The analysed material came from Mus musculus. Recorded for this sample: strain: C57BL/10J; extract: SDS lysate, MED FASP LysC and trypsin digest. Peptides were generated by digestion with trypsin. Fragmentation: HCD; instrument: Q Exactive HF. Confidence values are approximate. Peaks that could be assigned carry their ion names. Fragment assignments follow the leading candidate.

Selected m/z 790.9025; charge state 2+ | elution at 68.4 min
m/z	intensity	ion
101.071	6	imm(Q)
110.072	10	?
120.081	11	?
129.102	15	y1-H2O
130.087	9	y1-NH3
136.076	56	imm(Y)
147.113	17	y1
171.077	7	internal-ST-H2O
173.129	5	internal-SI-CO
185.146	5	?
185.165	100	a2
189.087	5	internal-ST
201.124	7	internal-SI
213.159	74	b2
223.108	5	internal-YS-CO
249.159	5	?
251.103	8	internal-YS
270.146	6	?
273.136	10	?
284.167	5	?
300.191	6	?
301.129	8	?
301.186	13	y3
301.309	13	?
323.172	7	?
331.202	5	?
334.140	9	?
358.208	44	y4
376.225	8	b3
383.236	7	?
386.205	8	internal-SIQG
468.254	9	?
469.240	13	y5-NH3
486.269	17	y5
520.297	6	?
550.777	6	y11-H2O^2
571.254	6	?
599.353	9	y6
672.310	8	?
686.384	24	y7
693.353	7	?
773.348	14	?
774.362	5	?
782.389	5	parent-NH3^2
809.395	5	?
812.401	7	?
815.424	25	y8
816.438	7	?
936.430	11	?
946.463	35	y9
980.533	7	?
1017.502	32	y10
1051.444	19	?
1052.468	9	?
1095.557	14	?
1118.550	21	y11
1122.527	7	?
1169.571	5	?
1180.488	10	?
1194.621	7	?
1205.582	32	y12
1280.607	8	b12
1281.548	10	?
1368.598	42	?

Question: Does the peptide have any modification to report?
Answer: Nope.

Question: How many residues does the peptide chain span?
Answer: Residue count: 15.

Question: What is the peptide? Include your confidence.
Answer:
  VLYSTAMESIQGPGK [very strong, 99%]

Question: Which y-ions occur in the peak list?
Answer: y1, y3, y4, y5, y6, y7, y8, y9, y10, y11 and y12.

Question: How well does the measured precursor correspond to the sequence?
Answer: The calculated m/z equals 790.9031; accordingly, the error equals -0.7 ppm.